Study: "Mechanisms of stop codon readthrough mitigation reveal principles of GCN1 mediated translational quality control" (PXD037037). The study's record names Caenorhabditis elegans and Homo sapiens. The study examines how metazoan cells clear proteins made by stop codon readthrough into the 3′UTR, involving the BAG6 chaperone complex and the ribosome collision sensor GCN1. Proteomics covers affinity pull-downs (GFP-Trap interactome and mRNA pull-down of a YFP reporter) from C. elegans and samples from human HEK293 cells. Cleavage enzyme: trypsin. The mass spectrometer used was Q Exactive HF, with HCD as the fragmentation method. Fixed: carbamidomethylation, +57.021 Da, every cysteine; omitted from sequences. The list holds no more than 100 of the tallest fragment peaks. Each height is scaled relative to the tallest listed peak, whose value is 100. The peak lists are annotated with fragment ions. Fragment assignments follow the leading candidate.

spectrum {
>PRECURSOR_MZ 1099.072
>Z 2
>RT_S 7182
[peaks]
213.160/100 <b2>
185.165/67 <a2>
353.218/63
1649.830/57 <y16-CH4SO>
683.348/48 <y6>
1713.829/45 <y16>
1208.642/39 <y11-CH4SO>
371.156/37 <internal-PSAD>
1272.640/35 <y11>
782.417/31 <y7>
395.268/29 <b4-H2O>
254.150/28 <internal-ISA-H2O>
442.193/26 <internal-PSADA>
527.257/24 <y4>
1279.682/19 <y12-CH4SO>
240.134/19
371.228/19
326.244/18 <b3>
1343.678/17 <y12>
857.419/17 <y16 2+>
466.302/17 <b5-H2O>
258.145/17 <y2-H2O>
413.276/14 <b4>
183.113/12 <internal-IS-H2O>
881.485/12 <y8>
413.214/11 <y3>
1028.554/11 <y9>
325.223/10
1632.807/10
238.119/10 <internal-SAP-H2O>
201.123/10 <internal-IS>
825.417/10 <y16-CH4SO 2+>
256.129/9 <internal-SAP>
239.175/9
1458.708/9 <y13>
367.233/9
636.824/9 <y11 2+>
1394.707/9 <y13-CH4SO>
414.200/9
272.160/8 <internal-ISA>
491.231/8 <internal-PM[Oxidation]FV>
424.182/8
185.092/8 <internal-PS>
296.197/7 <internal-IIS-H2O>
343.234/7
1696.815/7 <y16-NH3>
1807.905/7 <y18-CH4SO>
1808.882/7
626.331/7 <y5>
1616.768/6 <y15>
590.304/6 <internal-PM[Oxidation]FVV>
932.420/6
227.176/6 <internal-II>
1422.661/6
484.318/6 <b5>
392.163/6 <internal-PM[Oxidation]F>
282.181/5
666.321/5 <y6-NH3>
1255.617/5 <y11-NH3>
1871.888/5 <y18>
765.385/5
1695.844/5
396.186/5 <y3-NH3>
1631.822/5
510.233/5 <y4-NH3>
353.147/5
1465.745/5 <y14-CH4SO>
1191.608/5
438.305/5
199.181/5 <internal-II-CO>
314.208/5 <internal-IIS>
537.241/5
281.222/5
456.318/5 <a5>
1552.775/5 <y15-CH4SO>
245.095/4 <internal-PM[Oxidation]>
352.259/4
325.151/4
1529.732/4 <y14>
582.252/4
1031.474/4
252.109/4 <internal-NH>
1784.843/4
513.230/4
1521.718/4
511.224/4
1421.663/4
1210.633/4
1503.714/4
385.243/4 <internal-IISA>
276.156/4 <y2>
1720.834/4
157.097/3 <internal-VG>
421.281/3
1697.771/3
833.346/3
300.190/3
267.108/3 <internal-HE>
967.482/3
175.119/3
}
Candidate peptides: {"VIISAPSADAPM[Oxidation]FVVGVNHEK": "weak", "VIISAPSADAP[Oxidation]MFVVGVNHEK": "very weak", "VIISAPSADAPMYVVGVNHEK": "very weak"}